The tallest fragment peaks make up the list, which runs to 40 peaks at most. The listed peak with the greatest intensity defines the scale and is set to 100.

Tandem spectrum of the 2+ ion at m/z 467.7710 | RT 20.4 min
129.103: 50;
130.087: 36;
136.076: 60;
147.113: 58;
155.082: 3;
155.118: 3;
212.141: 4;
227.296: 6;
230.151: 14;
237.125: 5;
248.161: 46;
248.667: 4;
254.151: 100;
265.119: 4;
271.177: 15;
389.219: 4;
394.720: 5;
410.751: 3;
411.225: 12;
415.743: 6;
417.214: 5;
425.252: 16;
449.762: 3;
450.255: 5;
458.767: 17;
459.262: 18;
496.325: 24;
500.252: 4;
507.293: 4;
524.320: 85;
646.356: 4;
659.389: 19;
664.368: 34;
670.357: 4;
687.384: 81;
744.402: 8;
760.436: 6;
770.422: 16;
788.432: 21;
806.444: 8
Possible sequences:
  NK(me2)PGVYTK: 0.90
PTMs: dimethylation on K2 | Elemental formula: C43H71N11O12 | Calculated mass: 933.5284 Da | Error: -1.0 ppm | Bonds covered: 6 of 7 | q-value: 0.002 | Neutral mass: 933.527 Da
Fragment assignments:
129.103: 50 <y1-H2O>;
130.087: 36 <y1-NH3>;
136.076: 60 <immonium Y>;
147.113: 58 <y1>;
155.082: 3 <int PG>;
155.118: 3 <?>;
212.141: 4 <?>;
227.296: 6 <?>;
230.151: 14 <y2-H2O>;
237.125: 5 <int YT-CO>;
248.161: 46 <y2>;
248.667: 4 <?>;
254.151: 100 <b2-NH3>;
265.119: 4 <int YT>;
271.177: 15 <b2>;
389.219: 4 <?>;
394.720: 5 <b7^2>;
410.751: 3 <y7^2>;
411.225: 12 <y3>;
415.743: 6 <?>;
417.214: 5 <int PGVY>;
425.252: 16 <b4>;
449.762: 3 <?>;
450.255: 5 <?>;
458.767: 17 <precursor-H2O^2>;
459.262: 18 <precursor-NH3^2>;
496.325: 24 <a5>;
500.252: 4 <?>;
507.293: 4 <b5-NH3>;
524.320: 85 <b5>;
646.356: 4 <y6-H2O>;
659.389: 19 <a6>;
664.368: 34 <y6>;
670.357: 4 <b6-NH3>;
687.384: 81 <b6>;
744.402: 8 <?>;
760.436: 6 <a7>;
770.422: 16 <b7-H2O>;
788.432: 21 <b7>;
806.444: 8 <?>

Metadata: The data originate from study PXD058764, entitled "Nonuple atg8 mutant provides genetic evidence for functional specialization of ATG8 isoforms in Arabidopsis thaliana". Sample: Arabidopsis thaliana. Sample details: strain: Col-0; material: seedlings, 7-day-old; extract: streptavidin pull-down of biotinylated proteins, on-bead trypsin digest. Proteins were subjected to digestion with trypsin. Peptides were fragmented with HCD and the spectra were recorded on Orbitrap Exploris 480.